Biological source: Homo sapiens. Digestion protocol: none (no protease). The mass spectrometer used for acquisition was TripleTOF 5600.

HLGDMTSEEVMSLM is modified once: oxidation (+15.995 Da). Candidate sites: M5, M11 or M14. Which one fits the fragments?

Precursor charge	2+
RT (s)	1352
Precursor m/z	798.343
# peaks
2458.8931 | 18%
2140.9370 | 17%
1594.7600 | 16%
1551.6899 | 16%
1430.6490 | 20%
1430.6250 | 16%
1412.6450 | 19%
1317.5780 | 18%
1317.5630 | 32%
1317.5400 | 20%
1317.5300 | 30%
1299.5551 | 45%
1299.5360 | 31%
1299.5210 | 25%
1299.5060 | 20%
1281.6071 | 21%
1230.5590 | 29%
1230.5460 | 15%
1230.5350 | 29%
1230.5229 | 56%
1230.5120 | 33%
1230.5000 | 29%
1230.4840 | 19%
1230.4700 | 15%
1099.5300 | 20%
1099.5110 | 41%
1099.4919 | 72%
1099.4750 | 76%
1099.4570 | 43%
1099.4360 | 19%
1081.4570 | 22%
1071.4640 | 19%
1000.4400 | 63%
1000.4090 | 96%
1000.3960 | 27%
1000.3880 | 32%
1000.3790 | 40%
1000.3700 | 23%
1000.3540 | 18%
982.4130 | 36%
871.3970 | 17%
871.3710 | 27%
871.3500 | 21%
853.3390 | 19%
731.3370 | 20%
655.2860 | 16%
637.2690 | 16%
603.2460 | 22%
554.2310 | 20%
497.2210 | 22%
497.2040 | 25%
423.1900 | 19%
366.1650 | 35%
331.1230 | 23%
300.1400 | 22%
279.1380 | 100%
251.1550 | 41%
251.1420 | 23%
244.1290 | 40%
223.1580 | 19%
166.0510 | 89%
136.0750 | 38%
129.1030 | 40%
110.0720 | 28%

Modification site M14, peptide HLGDMTSEEVMSLM[Oxidation]. M14, not M11, is consistent with y1 at 166.0510, y2 at 279.1380 and y3 at 366.1650. Judged by y1 at 166.0510, y2 at 279.1380 and b9 at 1000.4090, the fit is to M14 and not to M5.

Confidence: 99%
Assigned peaks: 279.1380 is y2, 1000.4090 is b9, 166.0510 is y1, 1099.4750 is b10, 251.1550 is b2, 982.4130 is b9-H2O, 366.1650 is y3, 1230.5120 is b11, 1299.5360 is b12-H2O, 110.0720 is Imm-H, 871.3710 is b8, 497.2040 is y4, 1081.4570 is b10-H2O, 554.2310 is b5, 1317.5400 is b12, 853.3390 is b8-H2O, 223.1580 is a2, 1412.6450 is b13-H2O, 1430.6250 is b13, 655.2860 is b6, 637.2690 is b6-H2O